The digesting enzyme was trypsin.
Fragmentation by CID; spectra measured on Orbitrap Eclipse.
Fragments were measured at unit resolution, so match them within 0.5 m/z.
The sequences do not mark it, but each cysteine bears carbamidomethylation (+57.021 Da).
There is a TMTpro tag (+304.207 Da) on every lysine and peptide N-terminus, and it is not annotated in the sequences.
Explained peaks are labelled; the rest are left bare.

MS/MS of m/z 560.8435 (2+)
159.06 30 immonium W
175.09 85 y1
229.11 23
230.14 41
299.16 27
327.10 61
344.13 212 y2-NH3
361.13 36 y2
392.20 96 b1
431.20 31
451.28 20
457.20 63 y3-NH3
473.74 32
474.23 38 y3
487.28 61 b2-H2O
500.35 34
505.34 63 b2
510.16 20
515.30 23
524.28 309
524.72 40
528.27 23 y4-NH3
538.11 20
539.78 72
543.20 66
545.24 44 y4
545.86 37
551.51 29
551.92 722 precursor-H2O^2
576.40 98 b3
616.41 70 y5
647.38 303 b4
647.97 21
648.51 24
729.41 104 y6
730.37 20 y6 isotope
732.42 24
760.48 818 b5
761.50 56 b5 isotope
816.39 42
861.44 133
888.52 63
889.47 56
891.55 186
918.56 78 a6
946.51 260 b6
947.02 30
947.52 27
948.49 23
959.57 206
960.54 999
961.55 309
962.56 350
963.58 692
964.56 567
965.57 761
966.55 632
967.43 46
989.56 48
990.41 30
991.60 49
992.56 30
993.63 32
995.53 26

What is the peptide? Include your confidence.
  SLAALWR, probability 0.99

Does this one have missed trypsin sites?
The peptide contains none.